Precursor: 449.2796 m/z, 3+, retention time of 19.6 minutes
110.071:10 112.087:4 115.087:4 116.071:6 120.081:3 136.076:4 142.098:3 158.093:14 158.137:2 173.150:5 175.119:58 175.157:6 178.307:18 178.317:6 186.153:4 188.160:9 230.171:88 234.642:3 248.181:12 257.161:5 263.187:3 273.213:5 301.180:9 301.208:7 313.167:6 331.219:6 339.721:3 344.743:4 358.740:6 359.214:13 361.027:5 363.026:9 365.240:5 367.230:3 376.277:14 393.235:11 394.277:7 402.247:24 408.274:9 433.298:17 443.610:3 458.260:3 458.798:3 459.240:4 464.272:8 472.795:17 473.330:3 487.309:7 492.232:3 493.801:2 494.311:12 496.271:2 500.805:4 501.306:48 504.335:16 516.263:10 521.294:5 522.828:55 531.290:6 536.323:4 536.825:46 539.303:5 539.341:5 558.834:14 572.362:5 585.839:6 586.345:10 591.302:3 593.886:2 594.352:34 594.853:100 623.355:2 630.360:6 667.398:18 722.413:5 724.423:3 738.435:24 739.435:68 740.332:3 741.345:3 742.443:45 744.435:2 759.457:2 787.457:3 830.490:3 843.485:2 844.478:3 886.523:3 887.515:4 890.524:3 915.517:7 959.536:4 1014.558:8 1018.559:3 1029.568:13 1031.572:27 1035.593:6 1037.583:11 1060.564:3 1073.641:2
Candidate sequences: {"[+229.1629]-EK[+229.1629]VEGAVR": 0.99}
Mods: a TMT 6/10/11-plex tag on the N-terminus and a TMT 6/10/11-plex tag on K2
Elemental formula: C53[13C]8H106N14[15N]2O17
Monoisotopic mass: 1344.8131 Da
Share of listed intensity explained: 31%
Backbone bonds with an ion: 7 of 7
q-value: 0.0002
Matched peaks: {"175.119": "y1+ +R", "402.247": "y4+ +GAV", "531.290": "y5+ +E", "630.360": "y6+ +V", "494.311": "y7++ +K[+229.1629]", "359.214": "b1+ +[+229.1629]-E", "358.740": "b2++ +K[+229.1629]", "408.274": "b3++ +V", "472.795": "b4++ +E", "501.306": "b5++ +G", "536.825": "b6++ +A", "158.093": "y1-NH3+", "257.161": "y2-NH3+", "331.219": "a1+", "112.087": "Imm-R-NH3", "230.171": "intact tag"}

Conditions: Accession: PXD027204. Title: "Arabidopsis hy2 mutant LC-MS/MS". In terms of species, the sample is from Arabidopsis thaliana. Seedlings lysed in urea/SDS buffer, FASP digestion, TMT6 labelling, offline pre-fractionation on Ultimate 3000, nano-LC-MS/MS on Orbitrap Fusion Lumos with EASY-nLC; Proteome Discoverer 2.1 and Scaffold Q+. Proteolytic enzyme: trypsin. Instrument: Orbitrap Fusion Lumos; fragmentation: HCD.